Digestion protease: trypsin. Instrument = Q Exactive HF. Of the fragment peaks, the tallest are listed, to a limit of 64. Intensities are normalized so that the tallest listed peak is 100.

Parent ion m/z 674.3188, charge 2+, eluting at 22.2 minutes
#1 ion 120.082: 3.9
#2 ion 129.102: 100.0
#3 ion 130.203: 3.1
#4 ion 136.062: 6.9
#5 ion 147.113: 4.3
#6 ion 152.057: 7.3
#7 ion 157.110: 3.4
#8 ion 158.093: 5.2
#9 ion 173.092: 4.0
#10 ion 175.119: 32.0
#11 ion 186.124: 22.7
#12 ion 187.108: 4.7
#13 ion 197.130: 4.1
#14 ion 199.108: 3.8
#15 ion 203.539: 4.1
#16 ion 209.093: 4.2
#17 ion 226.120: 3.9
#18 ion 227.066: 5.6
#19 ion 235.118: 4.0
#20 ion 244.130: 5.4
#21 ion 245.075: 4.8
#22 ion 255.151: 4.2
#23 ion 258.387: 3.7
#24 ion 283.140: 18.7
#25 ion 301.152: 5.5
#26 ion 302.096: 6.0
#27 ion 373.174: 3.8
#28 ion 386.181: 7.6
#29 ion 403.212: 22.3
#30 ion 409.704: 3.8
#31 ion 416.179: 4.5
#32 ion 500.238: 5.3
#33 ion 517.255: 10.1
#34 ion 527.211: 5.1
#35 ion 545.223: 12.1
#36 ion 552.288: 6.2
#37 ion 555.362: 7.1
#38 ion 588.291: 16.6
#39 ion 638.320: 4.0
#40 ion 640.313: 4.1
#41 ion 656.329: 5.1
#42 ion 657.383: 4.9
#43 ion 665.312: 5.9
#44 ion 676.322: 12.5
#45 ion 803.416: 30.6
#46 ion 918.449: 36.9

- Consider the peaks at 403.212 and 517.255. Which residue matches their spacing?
  The gap amounts to 114.043; the matching residue is asparagine (N) at residue mass 114.043.

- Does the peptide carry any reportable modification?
  Yes, the peptide carries acetylation on the N-terminus.

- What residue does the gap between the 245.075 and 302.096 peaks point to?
  A difference of 57.021 is observed; it matches glycine (G), residue mass 57.021.

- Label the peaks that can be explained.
  175.119  y1
403.212  y3
517.255  y4
588.291  y5
803.416  y7
918.449  y8
552.288  y10++
245.075  b2
302.096  b3
545.223  b5
157.110  y1-H2O
158.093  y1-NH3
386.181  y3-NH3
500.238  y4-NH3
227.066  b2-H2O
527.211  b5-H2O
665.312  parent-H2O++
186.124  int GK
244.130  int KD
283.140  int ANP
301.152  int DGK
416.179  int DGKD

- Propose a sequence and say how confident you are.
  [Acetyl]-SDGKDKSANPMR
Estimated probability: 0.99
Other possibilities: n/a